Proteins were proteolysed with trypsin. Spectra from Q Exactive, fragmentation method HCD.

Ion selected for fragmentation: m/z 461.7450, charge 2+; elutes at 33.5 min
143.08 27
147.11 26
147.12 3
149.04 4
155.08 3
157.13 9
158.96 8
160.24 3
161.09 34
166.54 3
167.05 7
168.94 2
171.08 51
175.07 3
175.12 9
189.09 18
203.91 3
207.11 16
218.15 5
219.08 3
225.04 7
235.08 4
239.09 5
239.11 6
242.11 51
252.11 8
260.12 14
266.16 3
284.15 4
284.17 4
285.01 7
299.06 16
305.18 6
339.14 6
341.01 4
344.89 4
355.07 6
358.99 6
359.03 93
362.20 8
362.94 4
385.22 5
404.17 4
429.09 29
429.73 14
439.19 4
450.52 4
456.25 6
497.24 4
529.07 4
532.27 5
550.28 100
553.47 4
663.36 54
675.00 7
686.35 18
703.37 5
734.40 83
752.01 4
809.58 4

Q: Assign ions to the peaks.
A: y6 at 550.28, y8 at 734.40, y7 at 663.36, b3-H2O at 242.11, b2-H2O at 171.08, a2 at 161.09, y1 at 147.11, b2 at 189.09, b3 at 260.12, y4 at 362.20, y3 at 305.18, y2 at 218.15, y6-H2O at 532.27

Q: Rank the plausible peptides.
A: STAISTGSAK
Chance of being right: 0.99

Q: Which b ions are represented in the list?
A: b2 and b3.

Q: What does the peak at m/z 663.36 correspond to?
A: Peak m/z 663.36 -> y7: the last 7 residues (ISTGSAK), charge 1+.